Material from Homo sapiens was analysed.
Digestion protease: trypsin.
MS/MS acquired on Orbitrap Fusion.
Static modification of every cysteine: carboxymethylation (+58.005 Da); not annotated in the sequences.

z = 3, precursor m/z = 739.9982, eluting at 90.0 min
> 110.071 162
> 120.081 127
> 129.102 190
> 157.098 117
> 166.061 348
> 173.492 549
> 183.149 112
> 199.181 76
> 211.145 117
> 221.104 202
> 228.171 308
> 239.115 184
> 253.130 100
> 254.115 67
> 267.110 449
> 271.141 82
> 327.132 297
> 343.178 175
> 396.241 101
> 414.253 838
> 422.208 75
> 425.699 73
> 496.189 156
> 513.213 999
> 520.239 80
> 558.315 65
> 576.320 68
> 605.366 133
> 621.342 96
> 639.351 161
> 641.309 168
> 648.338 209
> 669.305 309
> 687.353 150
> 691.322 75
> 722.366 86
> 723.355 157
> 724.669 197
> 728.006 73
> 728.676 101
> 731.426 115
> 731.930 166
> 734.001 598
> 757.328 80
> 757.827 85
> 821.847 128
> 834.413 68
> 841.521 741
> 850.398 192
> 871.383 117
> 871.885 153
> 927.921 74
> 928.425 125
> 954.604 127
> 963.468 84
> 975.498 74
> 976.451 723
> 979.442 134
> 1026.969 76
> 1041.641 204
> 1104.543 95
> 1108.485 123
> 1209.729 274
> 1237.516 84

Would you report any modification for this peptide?
Yes, modified as follows: formylation on the N-terminus.

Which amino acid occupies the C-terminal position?
E, glutamate.

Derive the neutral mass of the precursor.
The m/z less the proton mass (1.00728), all multiplied by 3, is 2216.973 Da.

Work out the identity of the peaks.
110.071 imm H | 120.081 imm F | 166.061 b(1) | 239.115 a(2) | 267.110 b(2) | 396.241 internal KRE-H2O | 414.253 internal KRE | 425.699 y(7)++ | 520.239 y(4) | 558.315 b(5)-H2O | 576.320 b(5) | 648.338 y(5) | 687.353 b(6)-H2O | 734.001 precursor-H2O+++ | 757.328 y(12)++ | 757.827 y(12)++ M+1 | 821.847 y(13)++ | 834.413 b(7)-H2O | 850.398 y(7) | 871.383 y(14)++ | 871.885 y(14)++ M+1 | 927.921 b(15)++ | 928.425 b(15)++ M+1 | 963.468 b(8)-H2O | 976.451 y(16)++ | 979.442 y(8) | 1026.969 y(17)++ | 1108.485 y(9) | 1237.516 y(10)

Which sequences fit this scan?
(fo)-HTPLVEFEEEESDKRESE
Assignment confidence: 85%
Alternative assignments: another sequence or form (15%)

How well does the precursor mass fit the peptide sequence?
Calculation gives m/z 739.9976, hence an error of +0.8 ppm.

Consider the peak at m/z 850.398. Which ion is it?
The m/z 850.398 peak is y(7), meaning the last 7 residues (SDKRESE), charge 1+.

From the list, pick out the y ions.
y4, y5, y7, y8, y9, y10, y12, y13, y14, y16 and y17.

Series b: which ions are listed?
b1, b2, b5 and b15.